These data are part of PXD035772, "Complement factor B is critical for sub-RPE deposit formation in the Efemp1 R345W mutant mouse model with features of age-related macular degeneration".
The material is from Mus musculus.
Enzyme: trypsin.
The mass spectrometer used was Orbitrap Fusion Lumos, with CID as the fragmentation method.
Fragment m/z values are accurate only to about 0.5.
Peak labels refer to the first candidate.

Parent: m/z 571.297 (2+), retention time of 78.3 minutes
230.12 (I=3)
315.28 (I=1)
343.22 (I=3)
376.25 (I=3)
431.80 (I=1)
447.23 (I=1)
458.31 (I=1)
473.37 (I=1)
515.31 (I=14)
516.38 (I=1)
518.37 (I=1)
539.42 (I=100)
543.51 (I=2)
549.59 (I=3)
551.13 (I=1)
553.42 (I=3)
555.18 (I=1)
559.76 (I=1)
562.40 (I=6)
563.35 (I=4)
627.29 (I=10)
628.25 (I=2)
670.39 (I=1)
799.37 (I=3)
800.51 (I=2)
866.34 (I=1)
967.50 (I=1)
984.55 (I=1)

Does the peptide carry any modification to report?
Yes, it carries a TMT 6/10/11-plex tag on the N-terminus and oxidation on M6.

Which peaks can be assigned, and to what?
{"y5": 627.29, "y7 +GD": 799.37, "b1 +[TMT6plex]-I": 343.22, "b3 +GD": 515.31, "b7": 967.50, "a1": 315.28, "parent-H2O++": 562.40, "b3 isotope": 516.38, "y5 isotope": 628.25}

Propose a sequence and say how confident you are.
[TMT6plex]-IGDFGM[Oxidation]TR (confidence 99%)

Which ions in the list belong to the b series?
b1, b3 and b7.